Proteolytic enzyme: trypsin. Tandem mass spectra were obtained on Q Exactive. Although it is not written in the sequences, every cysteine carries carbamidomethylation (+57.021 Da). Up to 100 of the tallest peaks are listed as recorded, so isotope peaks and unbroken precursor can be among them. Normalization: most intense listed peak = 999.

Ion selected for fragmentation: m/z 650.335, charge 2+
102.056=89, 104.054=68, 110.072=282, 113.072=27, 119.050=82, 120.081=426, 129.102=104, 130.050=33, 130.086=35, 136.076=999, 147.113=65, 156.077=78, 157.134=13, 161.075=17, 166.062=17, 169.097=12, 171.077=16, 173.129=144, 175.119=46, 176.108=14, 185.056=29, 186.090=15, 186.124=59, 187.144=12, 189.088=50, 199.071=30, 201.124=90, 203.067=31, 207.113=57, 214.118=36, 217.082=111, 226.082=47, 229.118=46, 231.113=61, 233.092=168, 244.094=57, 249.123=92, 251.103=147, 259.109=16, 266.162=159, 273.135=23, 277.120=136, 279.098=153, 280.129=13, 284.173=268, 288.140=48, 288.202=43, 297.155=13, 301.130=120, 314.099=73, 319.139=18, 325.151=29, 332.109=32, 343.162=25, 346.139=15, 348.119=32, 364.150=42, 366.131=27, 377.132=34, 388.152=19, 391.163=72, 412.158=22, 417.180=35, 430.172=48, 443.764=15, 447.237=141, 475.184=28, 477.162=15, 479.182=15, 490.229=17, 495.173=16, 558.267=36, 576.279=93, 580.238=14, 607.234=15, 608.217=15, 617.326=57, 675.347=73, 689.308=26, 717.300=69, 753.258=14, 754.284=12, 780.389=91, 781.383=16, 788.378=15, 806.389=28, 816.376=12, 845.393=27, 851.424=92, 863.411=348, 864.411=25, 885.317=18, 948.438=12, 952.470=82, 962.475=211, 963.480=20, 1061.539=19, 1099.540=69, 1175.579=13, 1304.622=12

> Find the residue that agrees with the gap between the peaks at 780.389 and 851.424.
Observed 71.035, residue mass 71.037, matched to alanine (A).

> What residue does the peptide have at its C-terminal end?
Arginine (R)

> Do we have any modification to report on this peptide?
None to report.

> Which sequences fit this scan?
SLFTAYAEELR (0.99)

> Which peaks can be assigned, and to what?
mz,ion
102.056,E immonium
120.081,F immonium
136.076,Y immonium
173.129,a(2)
175.119,y(1)
201.124,b(2)
288.202,y(2)
346.139,YAE-H2O internal
364.150,YAE internal
617.326,y(5)
780.389,y(6)
851.424,y(7)
952.470,y(8)
1099.540,y(9)
Likely co-fragmented peptide: YDSEFENVVGMVEYHK/3 at m/z 649.29, with y(1) 147.113, b(2) 279.098, y(2) 284.173, b(3) 366.131, y(3) 447.237, b(4) 495.173, y(4) 576.279, y(5) 675.347, y(6) 806.389, y(7) 863.411, y(8) 962.475, y(9) 1061.539, y(11) 1304.622